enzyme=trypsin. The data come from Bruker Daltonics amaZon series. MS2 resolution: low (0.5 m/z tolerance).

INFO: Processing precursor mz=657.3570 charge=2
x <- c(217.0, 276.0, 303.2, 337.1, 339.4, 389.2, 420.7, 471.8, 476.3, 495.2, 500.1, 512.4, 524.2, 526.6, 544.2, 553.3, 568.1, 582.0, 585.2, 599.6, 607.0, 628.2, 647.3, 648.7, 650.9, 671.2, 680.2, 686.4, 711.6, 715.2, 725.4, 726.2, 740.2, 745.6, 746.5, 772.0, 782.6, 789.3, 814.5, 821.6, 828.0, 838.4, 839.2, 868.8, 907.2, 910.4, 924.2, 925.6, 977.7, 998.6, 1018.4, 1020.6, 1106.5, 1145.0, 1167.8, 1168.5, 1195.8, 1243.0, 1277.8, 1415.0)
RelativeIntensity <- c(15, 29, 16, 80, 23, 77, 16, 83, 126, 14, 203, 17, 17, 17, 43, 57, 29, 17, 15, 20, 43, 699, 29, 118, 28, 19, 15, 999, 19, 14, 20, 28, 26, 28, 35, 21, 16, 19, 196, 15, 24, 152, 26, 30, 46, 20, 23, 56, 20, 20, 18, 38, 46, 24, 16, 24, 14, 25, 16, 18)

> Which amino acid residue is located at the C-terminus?
Residue: lysine (K).

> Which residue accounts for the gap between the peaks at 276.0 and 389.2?
For a gap of 113.2, the match is leucine or isoleucine (L/I), with residue mass 113.1.

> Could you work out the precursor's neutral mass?
The m/z less the proton mass (1.00728), all multiplied by 2, is 1312.699 Da.

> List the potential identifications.
(-17.03)-QPQYQPLSLEK
Chance of being right: 0.99

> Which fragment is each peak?
- y6, 686.4
- b5, 628.2
- b4, 500.1
- y7, 814.5
- b7, 838.4
- y4, 476.3
- b3, 337.1
- y3, 389.2
- y9^2, 553.3
- b8, 925.6
- b9-H2O, 1020.6
- y2, 276.0
- b6, 725.4

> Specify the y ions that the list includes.
y2, y3, y4, y6, y7 and y9.

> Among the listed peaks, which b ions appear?
b3, b4, b5, b6, b7 and b8.

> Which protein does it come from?
ATP synthase subunit alpha (atpA, A0A975BXY0), residues 431 to 441.